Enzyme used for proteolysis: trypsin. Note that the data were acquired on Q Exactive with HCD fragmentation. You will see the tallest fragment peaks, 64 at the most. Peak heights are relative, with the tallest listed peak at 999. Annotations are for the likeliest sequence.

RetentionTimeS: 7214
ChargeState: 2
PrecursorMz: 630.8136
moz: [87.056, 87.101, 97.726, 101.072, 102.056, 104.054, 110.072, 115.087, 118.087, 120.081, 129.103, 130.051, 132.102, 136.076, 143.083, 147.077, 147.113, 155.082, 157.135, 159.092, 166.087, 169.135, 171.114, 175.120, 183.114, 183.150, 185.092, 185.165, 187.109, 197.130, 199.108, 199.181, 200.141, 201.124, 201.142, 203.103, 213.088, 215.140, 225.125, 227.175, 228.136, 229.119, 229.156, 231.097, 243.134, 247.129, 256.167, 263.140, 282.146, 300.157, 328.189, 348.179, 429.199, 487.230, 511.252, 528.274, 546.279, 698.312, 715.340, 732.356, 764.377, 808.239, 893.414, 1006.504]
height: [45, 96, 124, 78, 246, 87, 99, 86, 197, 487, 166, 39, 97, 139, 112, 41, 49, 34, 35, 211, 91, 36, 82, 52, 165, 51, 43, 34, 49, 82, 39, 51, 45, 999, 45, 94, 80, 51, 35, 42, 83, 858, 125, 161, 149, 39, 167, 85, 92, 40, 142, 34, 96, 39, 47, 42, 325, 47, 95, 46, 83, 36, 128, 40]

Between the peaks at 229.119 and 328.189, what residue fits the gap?
That is a gap of 99.070, so it matches valine (V) (residue mass 99.068).

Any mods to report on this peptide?
Nope.

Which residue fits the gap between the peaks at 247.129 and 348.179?
The observed gap, 101.050, agrees with the residue mass of threonine (T), 101.048.

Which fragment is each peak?
* 118.087 = y1+ +V
* 247.129 = y2+ +E
* 348.179 = y3+ +T
* 546.279 = y5+ +PT
* 732.356 = y6+ +W
* 229.119 = b2+ +DI
* 328.189 = b3+ +V
* 715.340 = b6+ +SNW
* 528.274 = y5-H2O+
* 511.252 = b5-H2O+
* 698.312 = b6-NH3+
* 201.124 = a2+
* 171.114 = internal-PT-CO
* 185.092 = internal-TT-H2O
* 187.109 = internal-VS
* 199.108 = internal-PT
* 203.103 = internal-TT
* 213.088 = internal-TE-H2O
* 231.097 = internal-TE
* 282.146 = internal-PTT-H2O
* 300.157 = internal-PTT
* 429.199 = internal-PTTE
* 487.230 = internal-VSNW
* 87.056 = N immonium
* 102.056 = E immonium
* 159.092 = W immonium

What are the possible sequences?
DIVSNWPTTEV
Match confidence: 99%